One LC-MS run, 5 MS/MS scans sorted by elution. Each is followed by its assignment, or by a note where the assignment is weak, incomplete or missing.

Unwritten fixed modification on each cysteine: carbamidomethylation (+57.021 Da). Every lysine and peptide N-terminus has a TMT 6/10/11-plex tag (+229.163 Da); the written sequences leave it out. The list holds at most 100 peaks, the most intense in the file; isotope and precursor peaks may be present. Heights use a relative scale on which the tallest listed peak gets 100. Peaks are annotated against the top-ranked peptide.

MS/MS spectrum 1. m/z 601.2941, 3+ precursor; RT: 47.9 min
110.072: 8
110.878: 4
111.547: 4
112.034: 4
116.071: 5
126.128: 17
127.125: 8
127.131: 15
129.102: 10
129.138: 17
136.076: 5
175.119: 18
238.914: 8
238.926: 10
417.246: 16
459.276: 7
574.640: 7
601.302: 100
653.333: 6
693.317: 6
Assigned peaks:
m/z 175.119: y1+ +R
m/z 417.246: y3+ +LE
m/z 459.276: b2+ +QT
m/z 693.317: b9++
m/z 136.076: Imm-Y
m/z 126.128: tag reporter
m/z 127.125: tag reporter
m/z 127.131: tag reporter
m/z 129.138: tag reporter
Rank 1: QTPSREY[+79.9663]VDLER, leaning or QTPS[+79.9663]REYVDLER, doubtful
The site of the modification is ambiguous.

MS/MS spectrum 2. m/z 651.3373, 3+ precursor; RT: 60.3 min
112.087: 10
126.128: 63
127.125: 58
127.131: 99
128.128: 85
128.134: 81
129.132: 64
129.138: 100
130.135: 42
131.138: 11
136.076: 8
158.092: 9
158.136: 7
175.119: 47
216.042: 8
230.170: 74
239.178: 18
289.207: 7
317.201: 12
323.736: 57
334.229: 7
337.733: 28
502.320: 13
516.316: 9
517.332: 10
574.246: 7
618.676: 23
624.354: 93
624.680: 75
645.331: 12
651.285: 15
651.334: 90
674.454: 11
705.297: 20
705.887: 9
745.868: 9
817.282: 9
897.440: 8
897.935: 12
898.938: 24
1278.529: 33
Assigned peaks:
m/z 175.119: y1+ +R
m/z 705.297: y5+
m/z 1278.529: y10+
m/z 317.201: b1+ +S
m/z 674.454: b2+ +K
m/z 337.733: b2++
m/z 516.316: b5++ +PPY
m/z 624.354: b7++ +TD
m/z 745.868: b8++ +Y[+79.9663]
m/z 158.092: y1-NH3+
m/z 289.207: a1+
m/z 618.676: precursor-H3PO4+++
m/z 645.331: precursor-H2O+++
m/z 651.334: precursor+++
m/z 574.246: int. PPYTD
m/z 817.282: int. PPYTDY[+79.9663]
m/z 112.087: Imm-R-NH3
m/z 136.076: Imm-Y
m/z 216.042: Imm-Y(ph)
m/z 230.170: intact tag
m/z 126.128: tag reporter
m/z 127.125: tag reporter
m/z 127.131: tag reporter
m/z 128.128: tag reporter
m/z 128.134: tag reporter
m/z 129.132: tag reporter
m/z 129.138: tag reporter
m/z 130.135: tag reporter
m/z 131.138: tag reporter
Rank 1: SKPPYTDY[+79.9663]VSTR, confident

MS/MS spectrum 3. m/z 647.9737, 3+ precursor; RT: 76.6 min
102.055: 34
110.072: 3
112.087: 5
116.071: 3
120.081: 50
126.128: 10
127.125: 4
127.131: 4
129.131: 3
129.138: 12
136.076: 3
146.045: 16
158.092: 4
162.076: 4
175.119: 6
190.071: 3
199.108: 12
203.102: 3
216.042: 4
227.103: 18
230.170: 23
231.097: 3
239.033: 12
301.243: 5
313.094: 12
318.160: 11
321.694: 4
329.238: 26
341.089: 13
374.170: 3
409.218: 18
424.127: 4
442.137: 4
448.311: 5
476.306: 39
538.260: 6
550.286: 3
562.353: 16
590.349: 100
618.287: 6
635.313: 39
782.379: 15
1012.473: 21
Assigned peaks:
m/z 175.119: y1+ +R
m/z 409.218: y3+ +FS
m/z 538.260: y4+ +E
m/z 635.313: y5+ +P
m/z 318.160: y5++
m/z 782.379: y6+ +F
m/z 1012.473: y8+ +TE
m/z 329.238: b1+ +V
m/z 476.306: b2+ +F
m/z 590.349: b3+ +N
m/z 158.092: y1-NH3+
m/z 618.287: y5-NH3+
m/z 301.243: a1+
m/z 448.311: a2+
m/z 562.353: a3+
m/z 199.108: int. PE-CO
m/z 203.102: int. TE-CO
m/z 227.103: int. PE
m/z 231.097: int. TE
m/z 313.094: int. PY[+79.9663]-CO
m/z 341.089: int. PY[+79.9663]
m/z 374.170: int. EFP
m/z 424.127: int. PY[+79.9663]T-H2O
m/z 442.137: int. PY[+79.9663]T
m/z 102.055: Imm-E
m/z 112.087: Imm-R-NH3
m/z 120.081: Imm-F
m/z 136.076: Imm-Y
m/z 216.042: Imm-Y(ph)
m/z 230.170: intact tag
m/z 126.128: tag reporter
m/z 127.125: tag reporter
m/z 127.131: tag reporter
m/z 129.131: tag reporter
m/z 129.138: tag reporter
Rank 1: VFNPY[+79.9663]TEFPEFSR, confident

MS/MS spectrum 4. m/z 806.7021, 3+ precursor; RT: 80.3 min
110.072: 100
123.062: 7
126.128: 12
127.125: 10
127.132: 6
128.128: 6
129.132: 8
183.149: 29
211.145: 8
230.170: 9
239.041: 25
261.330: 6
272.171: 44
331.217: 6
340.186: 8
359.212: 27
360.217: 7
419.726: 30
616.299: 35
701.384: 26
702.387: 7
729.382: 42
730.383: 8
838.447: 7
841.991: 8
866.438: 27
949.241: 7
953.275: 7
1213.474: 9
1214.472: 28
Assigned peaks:
m/z 272.171: y2+ +PR
m/z 1213.474: y9+
m/z 359.212: b1+ +E
m/z 616.299: b3+ +PC
m/z 729.382: b4+ +L
m/z 866.438: b5+ +H
m/z 331.217: a1+
m/z 701.384: a4+
m/z 838.447: a5+
m/z 183.149: int. PL-CO
m/z 211.145: int. PL
m/z 340.186: int. PLE
m/z 110.072: Imm-H
m/z 230.170: intact tag
m/z 126.128: tag reporter
m/z 127.125: tag reporter
m/z 127.132: tag reporter
m/z 128.128: tag reporter
m/z 129.132: tag reporter
m/z 360.217: b1+ isotope
m/z 702.387: a4+ isotope
m/z 730.383: b4+ isotope
Rank 1: EPCLHPLEPDEVEY[+79.9663]EPR, fairly confident

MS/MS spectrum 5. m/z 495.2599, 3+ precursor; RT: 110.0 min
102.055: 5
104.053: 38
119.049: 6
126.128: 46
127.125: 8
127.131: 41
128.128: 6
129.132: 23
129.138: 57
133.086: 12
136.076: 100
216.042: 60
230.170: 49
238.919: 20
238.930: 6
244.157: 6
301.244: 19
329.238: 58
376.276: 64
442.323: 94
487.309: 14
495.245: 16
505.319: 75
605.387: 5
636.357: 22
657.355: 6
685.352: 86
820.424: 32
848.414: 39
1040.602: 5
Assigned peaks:
m/z 376.276: y1+ +K
m/z 505.319: y2+ +E
m/z 636.357: y3+ +M
m/z 329.238: b1+ +V
m/z 442.323: b2+ +L
m/z 685.352: b3+ +Y[+79.9663]
m/z 848.414: b4+ +Y
m/z 487.309: y2-H2O+
m/z 244.157: y2-H2O++
m/z 301.244: a1+
m/z 657.355: a3+
m/z 820.424: a4+
m/z 102.055: Imm-E
m/z 104.053: Imm-M
m/z 136.076: Imm-Y
m/z 216.042: Imm-Y(ph)
m/z 230.170: intact tag
m/z 126.128: tag reporter
m/z 127.125: tag reporter
m/z 127.131: tag reporter
m/z 128.128: tag reporter
m/z 129.132: tag reporter
m/z 129.138: tag reporter
Rank 1: VLY[+79.9663]YMEK, fairly confident or VLYY[+79.9663]MEK, doubtful
The site of the modification is ambiguous.

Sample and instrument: Species of origin: Homo sapiens. Sample conditions: material: epithelial cells; health: HER2-positive breast cancer; extract: phosphotyrosine immunoprecipitation and IMAC phosphopeptide enrichment. Proteolysis was carried out with trypsin. Mass spectrometer Q Exactive, fragmentation HCD.